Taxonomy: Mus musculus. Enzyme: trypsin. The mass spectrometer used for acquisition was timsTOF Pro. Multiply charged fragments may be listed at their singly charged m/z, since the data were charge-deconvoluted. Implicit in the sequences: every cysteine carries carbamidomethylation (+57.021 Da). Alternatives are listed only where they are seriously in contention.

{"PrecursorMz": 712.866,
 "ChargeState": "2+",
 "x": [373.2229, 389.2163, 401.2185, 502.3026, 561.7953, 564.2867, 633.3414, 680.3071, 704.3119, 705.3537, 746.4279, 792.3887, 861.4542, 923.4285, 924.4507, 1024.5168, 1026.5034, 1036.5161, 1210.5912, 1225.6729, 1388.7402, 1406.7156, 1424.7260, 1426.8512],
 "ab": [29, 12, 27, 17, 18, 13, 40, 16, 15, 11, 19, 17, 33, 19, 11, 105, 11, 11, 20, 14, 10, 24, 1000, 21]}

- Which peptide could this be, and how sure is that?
    K[hydroxyisobutyryl]WYDLMIQNK 0.90

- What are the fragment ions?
  - 389.2163: y3+
- 502.3026: y4+
- 633.3414: y5+
- 746.4279: y6+
- 861.4542: y7+
- 1024.5168: y8+
- 1210.5912: y9+
- 401.2185: b2+
- 564.2867: b3+
- 792.3887: b5+
- 923.4285: b6+
- 1036.5161: b7+
- 373.2229: a2+
- 1424.7260: p+

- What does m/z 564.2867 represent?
  m/z 564.2867 = b3+; the first 3 residues (KWY), charge 1+.

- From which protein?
  Succinate-semialdehyde dehydrogenase, mitochondrial (Aldh5a1, Q8BWF0), residues 114 to 123.